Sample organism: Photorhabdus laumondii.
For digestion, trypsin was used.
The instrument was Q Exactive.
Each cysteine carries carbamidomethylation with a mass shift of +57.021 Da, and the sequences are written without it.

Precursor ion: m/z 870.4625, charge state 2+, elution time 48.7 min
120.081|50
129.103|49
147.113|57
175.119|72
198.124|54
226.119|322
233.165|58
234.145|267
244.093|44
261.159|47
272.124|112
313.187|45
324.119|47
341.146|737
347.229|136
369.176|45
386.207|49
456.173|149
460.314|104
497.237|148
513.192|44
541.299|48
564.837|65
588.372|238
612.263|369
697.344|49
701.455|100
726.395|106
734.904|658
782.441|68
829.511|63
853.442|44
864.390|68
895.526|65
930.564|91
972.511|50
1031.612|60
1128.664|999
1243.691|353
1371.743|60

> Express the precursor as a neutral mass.
Taking the proton mass 1.00728 off the m/z and then multiplying by 2 gives 1738.910 Da.

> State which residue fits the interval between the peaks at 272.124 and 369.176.
They sit 97.052 apart, and that matches proline (P) (residue mass 97.053).

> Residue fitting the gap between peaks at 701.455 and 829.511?
They sit 128.056 apart, and that matches glutamine (Q) (residue mass 128.059).

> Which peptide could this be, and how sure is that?
VGDPQDPTTQIGALISK (very strong)

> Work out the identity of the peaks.
147.11  y(1) +K
234.15  y(2) +S
347.23  y(3) +I
460.31  y(4) +L
588.37  y(6) +GA
701.46  y(7) +I
829.51  y(8) +Q
930.56  y(9) +T
1031.61  y(10) +T
1128.66  y(11) +P
564.84  y(11)++
1243.69  y(12) +D
1371.74  y(13) +Q
734.90  y(14)++ +P
272.12  b(3) +VGD
369.18  b(4) +P
497.24  b(5) +Q
612.26  b(6) +D
726.40  y(14)-NH3++
129.10  a(2)
198.12  int PQ-CO
226.12  int PQ
244.09  int QD
341.15  int DPQ
456.17  int DPQD
541.30  int PTTQI

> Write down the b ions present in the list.
b3, b4, b5 and b6.

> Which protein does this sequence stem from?
5-carboxymethyl-2-hydroxymuconate semialdehyde dehydrogenase (hpaE, A0A6L9JJ76), residues 307 to 323.